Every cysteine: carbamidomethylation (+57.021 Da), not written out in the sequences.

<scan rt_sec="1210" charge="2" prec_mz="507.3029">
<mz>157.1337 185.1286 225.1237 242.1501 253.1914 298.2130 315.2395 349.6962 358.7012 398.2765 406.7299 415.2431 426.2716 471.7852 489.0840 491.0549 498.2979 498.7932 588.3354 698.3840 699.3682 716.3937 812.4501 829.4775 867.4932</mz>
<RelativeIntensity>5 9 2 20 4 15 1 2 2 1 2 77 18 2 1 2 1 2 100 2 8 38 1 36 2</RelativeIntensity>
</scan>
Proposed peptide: AIIQPSGSIK [99%]
Modifications: none; Formula: C45H80N12O14; Theoretical neutral mass: 1012.5917 Da; Explained intensity: 97%; Bonds covered: 5 of 9; Stretches of unproven order: P5-I9
Peak assignments: 157.1337 a_2, 185.1286 b_2, 242.1501 int IQ, 298.2130 b_3, 349.6962 y_7-H2O^2, 358.7012 y_7^2, 398.2765 a_4, 406.7299 y_8-NH3^2, 415.2431 y_8^2, 426.2716 b_4, 471.7852 y_9^2, 498.2979 precursor-H2O^2, 498.7932 precursor-NH3^2, 588.3354 y_6, 698.3840 y_7-H2O, 699.3682 y_7-NH3, 716.3937 y_7, 812.4501 y_8-NH3, 829.4775 y_8, 867.4932 b_9

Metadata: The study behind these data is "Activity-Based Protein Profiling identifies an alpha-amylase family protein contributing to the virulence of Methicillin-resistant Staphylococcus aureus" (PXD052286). Taxonomy: Staphylococcus aureus. Recorded for this sample: strain: USA300 JE2; material: cells; medium: tryptic soy agar with 100 mM MgCl2; time: 24 h growth; extract: streptavidin enrichment of probe-labelled proteins. For digestion, trypsin was used. The spectra come from LTQ Orbitrap, and fragmentation was by CID.